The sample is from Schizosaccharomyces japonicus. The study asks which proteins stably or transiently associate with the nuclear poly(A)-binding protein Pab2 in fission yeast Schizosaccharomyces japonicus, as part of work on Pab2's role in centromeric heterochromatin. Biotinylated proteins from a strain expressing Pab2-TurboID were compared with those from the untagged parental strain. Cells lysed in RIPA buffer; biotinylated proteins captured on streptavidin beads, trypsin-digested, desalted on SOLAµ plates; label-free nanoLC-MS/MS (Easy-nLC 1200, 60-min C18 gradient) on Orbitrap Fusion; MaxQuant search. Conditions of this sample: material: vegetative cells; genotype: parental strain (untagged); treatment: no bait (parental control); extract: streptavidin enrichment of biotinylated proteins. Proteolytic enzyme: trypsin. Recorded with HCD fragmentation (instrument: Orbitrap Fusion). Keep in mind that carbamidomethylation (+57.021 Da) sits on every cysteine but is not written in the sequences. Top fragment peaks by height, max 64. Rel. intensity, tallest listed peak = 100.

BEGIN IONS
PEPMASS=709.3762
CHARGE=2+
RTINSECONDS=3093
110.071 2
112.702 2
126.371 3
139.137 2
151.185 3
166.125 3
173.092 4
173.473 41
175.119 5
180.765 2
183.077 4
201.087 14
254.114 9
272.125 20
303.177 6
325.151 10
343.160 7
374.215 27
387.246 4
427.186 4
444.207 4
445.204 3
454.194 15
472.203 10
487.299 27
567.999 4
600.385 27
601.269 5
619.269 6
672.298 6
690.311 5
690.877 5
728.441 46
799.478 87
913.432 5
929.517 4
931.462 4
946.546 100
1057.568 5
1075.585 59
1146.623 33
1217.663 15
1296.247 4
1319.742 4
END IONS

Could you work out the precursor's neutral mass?
The neutral mass is 1416.738 Da, from (m/z − 1.00728) × 2.

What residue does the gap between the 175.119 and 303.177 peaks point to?
The residue matching the gap of 128.058 is glutamine (Q), residue mass 128.059.

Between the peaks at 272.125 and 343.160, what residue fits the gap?
The spacing of 71.035 matches alanine (A), whose residue mass is 71.037.

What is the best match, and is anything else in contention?
EAAAEFAQLLAQR
Match confidence: very high
Alternative assignments: -

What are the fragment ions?
173.092 (a2) | 175.119 (y1) | 183.077 (b2-H2O) | 201.087 (b2) | 254.114 (b3-H2O) | 272.125 (b3) | 303.177 (y2) | 325.151 (b4-H2O) | 343.160 (b4) | 374.215 (y3) | 444.207 (a5) | 454.194 (b5-H2O) | 472.203 (b5) | 487.299 (y4) | 600.385 (y5) | 619.269 (b6) | 672.298 (b7-H2O) | 690.311 (b7) | 728.441 (y6) | 799.478 (y7) | 913.432 (b9-H2O) | 929.517 (y8-NH3) | 946.546 (y8) | 1057.568 (y9-H2O) | 1075.585 (y9) | 1146.623 (y10) | 1217.663 (y11)

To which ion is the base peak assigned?
The annotation at m/z 946.546 is y8, which stands for the last 8 residues (FAQLLAQR), charge 1+.

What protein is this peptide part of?
40S ribosomal protein S6 (rps6a, B6K590), residues 206 to 218; it is shared, with other genes numbering 1.

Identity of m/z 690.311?
The signal at m/z 690.311 corresponds to b7, namely the first 7 residues (EAAAEFA), charge 1+.

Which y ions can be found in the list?
y1, y2, y3, y4, y5, y6, y7, y8, y9, y10 and y11.